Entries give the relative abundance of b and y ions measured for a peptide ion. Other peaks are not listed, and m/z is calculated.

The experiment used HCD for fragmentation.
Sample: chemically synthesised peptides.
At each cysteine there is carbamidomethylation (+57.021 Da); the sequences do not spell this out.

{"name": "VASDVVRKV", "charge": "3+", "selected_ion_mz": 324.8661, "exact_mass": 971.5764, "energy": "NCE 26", "peak_list": [[118.086, 0.03, "y1"], [171.113, 0.13, "b2"], [246.181, 0.05, "y2"], [251.179, 0.03, "y4++"], [300.713, 0.30, "y5++"], [358.227, 0.28, "y6++"], [373.172, 0.06, "b4"], [401.743, 1.00, "y7++"], [402.282, 0.17, "y3"], [428.256, 0.16, "b8++"], [437.261, 0.82, "y8++"], [472.240, 0.01, "b5"], [501.351, 0.89, "y4"], [600.419, 0.60, "y5"], [715.446, 0.74, "y6"], [802.478, 0.21, "y7"]]}

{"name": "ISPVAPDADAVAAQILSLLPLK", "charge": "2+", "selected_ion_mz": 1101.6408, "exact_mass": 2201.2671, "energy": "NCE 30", "peak_list": [[147.113, 0.09, "y1"], [201.123, 0.15, "b2"], [298.176, 0.05, "b3"], [357.250, 1.00, "y3"], [397.245, 0.25, "b4"], [468.282, 0.50, "b5"], [470.334, 0.28, "y4"], [670.450, 0.17, "y6"], [783.534, 0.19, "y7"], [868.004, 0.17, "y17++"], [896.618, 0.19, "y8"], [903.522, 0.24, "y18++"], [1001.583, 0.30, "y20++"], [1024.677, 0.09, "y9"], [1095.714, 0.33, "y10"], [1166.751, 0.68, "y11"], [1265.819, 0.21, "y12"], [1336.856, 0.20, "y13"], [1451.883, 0.17, "y14"], [1522.920, 0.06, "y15"], [1735.000, 0.57, "y17"]]}

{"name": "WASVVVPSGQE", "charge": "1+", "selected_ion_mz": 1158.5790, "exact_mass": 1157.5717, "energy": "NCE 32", "peak_list": [[148.060, 0.01, "y1"], [258.124, 0.10, "b2"], [276.119, 0.05, "y2"], [333.140, 0.08, "y3"], [345.156, 0.14, "b3"], [420.173, 0.07, "y4"], [444.224, 0.14, "b4"], [517.225, 1.00, "y5"], [543.293, 0.16, "b5"], [616.294, 0.17, "y6"], [642.361, 0.06, "b6"]]}

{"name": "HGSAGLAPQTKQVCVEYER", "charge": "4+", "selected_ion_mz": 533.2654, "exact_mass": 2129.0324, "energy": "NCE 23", "peak_list": [[175.119, 0.02, "y1"], [195.088, 0.01, "b2"], [262.135, 0.03, "b6++"], [297.653, 0.07, "b7++"], [304.162, 0.02, "y2"], [348.172, 0.02, "y5++"], [353.157, 0.01, "b4"], [392.876, 0.01, "b12+++"], [410.178, 0.10, "b5"], [425.898, 0.01, "b13+++"], [428.187, 0.01, "y6++"], [460.733, 0.01, "b10++"], [467.225, 0.05, "y3"], [479.242, 0.01, "b14+++"], [512.921, 1.00, "y12+++"], [523.262, 0.41, "b6"], [536.600, 0.07, "y13+++"], [588.810, 0.04, "b12++"], [594.299, 0.45, "b7"], [596.267, 0.09, "y4"], [605.798, 0.01, "y9++"], [638.344, 0.03, "b13++"], [656.322, 0.07, "y10++"], [695.336, 0.08, "y5"], [720.351, 0.05, "y11++"], [767.893, 0.01, "b15++"], [768.877, 0.59, "y12++"], [804.396, 0.02, "y13++"], [855.367, 0.03, "y6"], [954.435, 0.01, "y7"], [1082.494, 0.01, "y8"]]}

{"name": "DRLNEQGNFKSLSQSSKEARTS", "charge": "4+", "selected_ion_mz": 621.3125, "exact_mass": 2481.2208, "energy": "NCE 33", "peak_list": [[106.050, 0.23, "y1"], [207.098, 0.06, "y2"], [272.135, 0.06, "b2"], [314.656, 0.04, "b5++"], [346.190, 0.11, "y6++"], [385.219, 0.06, "b3"], [407.196, 0.04, "b7++"], [433.222, 0.15, "y8++"], [434.236, 0.39, "y4"], [470.251, 0.16, "y13+++"], [497.251, 0.05, "b13+++"], [497.252, 0.05, "y9++"], [499.262, 0.25, "b4"], [519.274, 0.12, "y14+++"], [537.752, 0.07, "b9++"], [540.768, 0.16, "y10++"], [557.288, 0.09, "y15+++"], [563.278, 0.71, "y5"], [576.295, 0.15, "y16+++"], [597.310, 0.18, "y11++"], [618.982, 0.07, "y17+++"], [628.305, 0.41, "b5"], [640.826, 1.00, "y12++"], [645.315, 0.24, "b11++"], [691.373, 0.35, "y6"], [700.010, 0.07, "y19+++"], [704.873, 0.49, "y13++"], [745.373, 0.12, "b13++"], [756.363, 0.20, "b6"], [778.405, 0.44, "y7"], [778.407, 0.44, "y14++"], [813.385, 0.20, "b7"], [835.429, 0.07, "y15++"], [863.940, 0.18, "y16++"], [865.437, 0.20, "y8"], [927.428, 0.24, "b8"], [1074.496, 0.15, "b9"]]}

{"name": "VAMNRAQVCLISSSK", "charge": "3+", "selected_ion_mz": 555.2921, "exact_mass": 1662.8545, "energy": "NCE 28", "peak_list": [[147.113, 0.03, "y1"], [171.113, 0.16, "b2"], [234.145, 0.03, "y2"], [261.150, 0.01, "y5++"], [286.652, 0.01, "b5++"], [321.177, 0.03, "y3"], [386.200, 0.03, "b7++"], [397.707, 0.02, "y7++"], [408.209, 0.12, "y4"], [435.734, 0.01, "b8++"], [447.242, 0.01, "y8++"], [515.750, 0.01, "b9++"], [521.293, 0.11, "y5"], [572.292, 0.02, "b10++"], [572.297, 0.02, "b5"], [624.840, 0.02, "y11++"], [634.377, 0.09, "y6"], [643.334, 0.01, "b6"], [681.862, 0.20, "y12++"], [747.382, 1.00, "y13++"], [771.393, 0.09, "b7"], [782.900, 0.77, "y14++"], [794.408, 0.13, "y7"], [870.461, 0.04, "b8"], [893.476, 0.05, "y8"], [1021.535, 0.01, "y9"], [1030.492, 0.01, "b9"]]}

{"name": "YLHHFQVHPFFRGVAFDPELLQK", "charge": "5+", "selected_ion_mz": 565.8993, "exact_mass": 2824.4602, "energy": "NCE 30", "peak_list": [[147.113, 0.15, "y1"], [194.631, 0.01, "y3++"], [251.173, 0.03, "y4++"], [275.171, 0.17, "y2"], [276.138, 0.03, "b6+++"], [277.155, 0.05, "b2"], [354.847, 0.01, "b8+++"], [364.221, 0.40, "y6++"], [388.255, 0.27, "y3"], [413.703, 0.03, "b6++"], [414.214, 0.18, "b3"], [421.735, 0.01, "y7++"], [463.238, 0.02, "b7++"], [501.340, 0.40, "y4"], [531.767, 0.18, "b8++"], [551.273, 0.05, "b4"], [588.654, 0.08, "y15+++"], [589.307, 0.09, "b14+++"], [612.986, 0.28, "b15+++"], [630.382, 0.16, "y5"], [634.340, 0.04, "y16+++"], [662.009, 0.21, "b16+++"], [667.363, 0.03, "y17+++"], [698.341, 0.02, "b5"], [700.352, 1.00, "b17+++"], [727.435, 0.32, "y6"], [732.702, 0.08, "b18+++"], [759.072, 0.04, "y19+++"], [760.417, 0.04, "y13++"], [775.717, 0.17, "b19+++"], [804.759, 0.05, "y20+++"], [805.412, 0.07, "b12++"], [826.399, 0.05, "b6"], [833.951, 0.05, "y14++"], [842.462, 0.03, "y7"], [882.478, 0.08, "y15++"], [883.457, 0.05, "b14++"], [918.976, 0.05, "b15++"], [925.468, 0.14, "b7"], [1050.024, 0.11, "b17++"], [1062.527, 0.04, "b8"], [1163.071, 0.03, "b19++"]]}

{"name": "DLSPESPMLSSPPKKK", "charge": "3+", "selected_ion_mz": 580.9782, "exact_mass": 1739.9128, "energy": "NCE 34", "peak_list": [[147.113, 0.28, "y1"], [229.118, 1.00, "b2"], [275.208, 0.16, "y2"], [299.208, 0.12, "y5++"], [316.150, 0.19, "b3"], [342.724, 0.02, "y6++"], [386.240, 0.02, "y7++"], [403.303, 0.03, "y3"], [442.782, 0.02, "y8++"], [500.355, 0.11, "y4"], [508.302, 0.02, "y9++"], [556.828, 0.26, "y10++"], [597.408, 0.53, "y5"], [600.344, 0.30, "y11++"], [664.866, 0.11, "y12++"], [684.440, 0.17, "y6"], [713.392, 0.39, "y13++"], [756.908, 0.23, "y14++"], [771.472, 0.34, "y7"], [884.556, 0.12, "y8"], [1015.597, 0.05, "y9"], [1112.650, 0.27, "y10"], [1199.682, 0.10, "y11"], [1328.724, 0.02, "y12"]]}

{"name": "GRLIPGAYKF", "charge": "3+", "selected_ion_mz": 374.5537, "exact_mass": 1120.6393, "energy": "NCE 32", "peak_list": [[166.086, 0.27, "y1"], [214.130, 0.70, "b2"], [269.179, 0.01, "b5++"], [294.181, 0.36, "y2"], [327.214, 0.86, "b3"], [341.682, 0.24, "y6++"], [440.298, 1.00, "b4"], [457.245, 0.12, "y3"], [528.282, 0.05, "y4"], [585.303, 0.25, "y5"], [594.372, 0.14, "b6"], [665.409, 0.01, "b7"], [682.356, 0.14, "y6"]]}

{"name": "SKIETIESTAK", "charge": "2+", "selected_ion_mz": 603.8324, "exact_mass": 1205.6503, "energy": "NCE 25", "peak_list": [[147.113, 0.05, "y1"], [216.134, 0.63, "b2"], [218.150, 0.02, "y2"], [319.198, 0.02, "y3"], [329.218, 0.22, "b3"], [406.230, 0.09, "y4"], [458.261, 0.09, "b4"], [496.269, 0.01, "y9++"], [535.272, 0.10, "y5"], [559.309, 0.04, "b5"], [560.316, 0.10, "y10++"], [648.356, 0.09, "y6"], [672.393, 0.04, "b6"], [749.404, 0.26, "y7"], [801.435, 0.04, "b7"], [878.447, 0.57, "y8"], [888.467, 0.01, "b8"], [989.515, 0.02, "b9"], [991.531, 1.00, "y9"], [1060.552, 0.03, "b10"]]}

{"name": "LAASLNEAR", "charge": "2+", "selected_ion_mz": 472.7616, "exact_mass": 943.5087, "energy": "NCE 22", "peak_list": [[175.119, 0.02, "y1"], [185.128, 0.63, "b2"], [246.156, 0.04, "y2"], [256.166, 0.16, "b3"], [301.666, 0.02, "y5++"], [343.198, 0.06, "b4"], [345.182, 0.02, "y6++"], [375.199, 0.03, "y3"], [380.701, 0.19, "y7++"], [416.220, 0.05, "y8++"], [456.282, 0.03, "b5"], [489.242, 0.22, "y4"], [570.325, 0.01, "b6"], [602.326, 0.17, "y5"], [689.358, 0.39, "y6"], [699.367, 0.01, "b7"], [760.395, 1.00, "y7"], [770.404, 0.01, "b8"], [831.432, 0.24, "y8"]]}

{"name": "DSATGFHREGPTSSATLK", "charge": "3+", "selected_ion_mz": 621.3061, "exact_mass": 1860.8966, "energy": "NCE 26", "peak_list": [[147.113, 0.11, "y1"], [203.066, 0.14, "b2"], [260.197, 0.05, "y2"], [274.103, 0.08, "b3"], [361.245, 0.02, "y3"], [375.151, 0.11, "b4"], [402.727, 0.04, "y8++"], [432.173, 0.02, "b5"], [436.704, 0.04, "b8++"], [501.225, 0.05, "b9++"], [529.736, 0.08, "b10++"], [573.809, 0.17, "y11++"], [578.263, 0.02, "b11++"], [579.241, 0.02, "b6"], [606.346, 0.03, "y6"], [628.786, 0.02, "b12++"], [642.339, 0.39, "y12++"], [672.302, 0.01, "b13++"], [707.393, 0.02, "y7"], [715.873, 0.20, "y13++"], [716.300, 0.05, "b7"], [744.384, 1.00, "y14++"], [751.337, 0.04, "b15++"], [794.908, 0.91, "y15++"], [801.861, 0.16, "b16++"], [804.446, 0.06, "y8"], [830.426, 0.45, "y16++"], [858.403, 0.07, "b17++"], [861.468, 0.05, "y9"], [873.942, 0.02, "y17++"], [990.510, 0.02, "y10"], [1058.465, 0.01, "b10"]]}